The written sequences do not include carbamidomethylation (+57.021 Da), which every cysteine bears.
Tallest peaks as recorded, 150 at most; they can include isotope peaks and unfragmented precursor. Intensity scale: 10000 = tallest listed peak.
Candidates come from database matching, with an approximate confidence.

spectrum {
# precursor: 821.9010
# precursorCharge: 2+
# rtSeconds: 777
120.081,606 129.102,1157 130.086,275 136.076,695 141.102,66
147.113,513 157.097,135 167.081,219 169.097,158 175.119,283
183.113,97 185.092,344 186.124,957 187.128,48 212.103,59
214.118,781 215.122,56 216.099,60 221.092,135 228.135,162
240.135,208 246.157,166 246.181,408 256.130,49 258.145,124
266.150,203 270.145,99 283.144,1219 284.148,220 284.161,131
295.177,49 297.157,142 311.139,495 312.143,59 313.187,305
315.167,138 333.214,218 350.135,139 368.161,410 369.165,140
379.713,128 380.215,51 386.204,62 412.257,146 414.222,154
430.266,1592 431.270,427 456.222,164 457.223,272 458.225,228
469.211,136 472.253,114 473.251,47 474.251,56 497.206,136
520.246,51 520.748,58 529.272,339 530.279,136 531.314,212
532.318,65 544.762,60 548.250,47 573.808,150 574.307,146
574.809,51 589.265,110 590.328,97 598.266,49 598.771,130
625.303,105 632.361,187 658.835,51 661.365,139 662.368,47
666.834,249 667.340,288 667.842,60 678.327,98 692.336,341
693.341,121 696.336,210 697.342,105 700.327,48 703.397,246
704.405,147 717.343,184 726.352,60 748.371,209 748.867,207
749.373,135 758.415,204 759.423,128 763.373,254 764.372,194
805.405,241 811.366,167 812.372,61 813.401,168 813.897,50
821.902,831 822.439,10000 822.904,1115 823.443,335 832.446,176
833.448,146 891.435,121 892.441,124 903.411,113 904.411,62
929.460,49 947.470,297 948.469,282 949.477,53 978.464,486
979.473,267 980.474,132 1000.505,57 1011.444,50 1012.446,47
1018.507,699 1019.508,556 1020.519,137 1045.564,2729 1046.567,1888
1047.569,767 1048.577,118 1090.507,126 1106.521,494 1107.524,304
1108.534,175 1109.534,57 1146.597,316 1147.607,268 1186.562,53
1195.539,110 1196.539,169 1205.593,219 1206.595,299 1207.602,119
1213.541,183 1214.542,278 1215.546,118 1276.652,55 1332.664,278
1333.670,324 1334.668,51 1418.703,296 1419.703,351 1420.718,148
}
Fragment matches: immonium F (120.081), y1-H2O (129.102), y1-NH3 (130.086), immonium Y (136.076), y1 (147.113), internal PS-CO (157.097), internal PS-H2O (167.081), internal PS (185.092), internal YG (221.092), internal EK-H2O (240.135), y2 (246.181), internal EK (258.145), internal PSV-H2O (266.150), a2 (283.144), a2 isotope (284.148), internal PSV (284.161), internal GEK-H2O (297.157), b2 (311.139), b2 isotope (312.143), internal GEK (315.167), y3 (333.214), internal YGE (350.135), b3 (368.161), b3 isotope (369.165), internal GEKA (386.204), y4-H2O (412.257), y4 (430.266), y4 isotope (431.270), a4 (469.211), b4 (497.206), y5 (531.314), y5 isotope (532.318), y11++ (573.808), y11++ isotope (574.307), y11++ 2nd isotope (574.809), b11-H2O++ (598.266), b5 (625.303), y6 (632.361), y13++ (666.834), y13++ isotope (667.340), y13++ 2nd isotope (667.842), b6-H2O (678.327), b6 (696.336), b6 isotope (697.342), y7 (703.397), y7 isotope (704.405), y14++ (748.371), y14++ isotope (748.867), y14++ 2nd isotope (749.373), b7 (811.366), b7 isotope (812.372), precursor-NH3++ (813.401), precursor-NH3++ isotope (813.897), precursor++ (821.902), y8 (832.446), y8 isotope (833.448), y9-H2O (929.460), y9 (947.470), y9 isotope (948.469), y9 2nd isotope (949.477), y10-H2O (1000.505), b9 (1011.444), b9 isotope (1012.446), y10 (1018.507), y10 isotope (1019.508), y10 2nd isotope (1020.519), y11 (1146.597), y11 isotope (1147.607), b11-H2O (1195.539), b11 (1213.541), y13 (1332.664), y13 isotope (1333.670), y13 2nd isotope (1334.668)
Plausible peptides:
  FYGEKADEATTPSVK 99%
Modified residues: none | Formula: C73H111N17O26 | Calculated monoisotopic mass: 1641.7886 Da | Matched intensity: 40% | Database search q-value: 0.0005 | Protein match: Rubrerythrin diiron-binding domain-containing protein (COPRO5265_1139, B5Y9K0) | Measured neutral mass: 1641.787 Da | Stretches of unproven order: none

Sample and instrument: Conditions of this sample: organism: SEM1b microbial consortium (Ruminiclostridium thermocellum, Coprothermobacter proteolyticus, Methanothermobacter thermautotrophicus and others); material: cells from culture; medium: spruce cellulose medium; time: 13 h. The digest was prepared with trypsin. Precursors were fragmented using HCD; instrument: Q Exactive.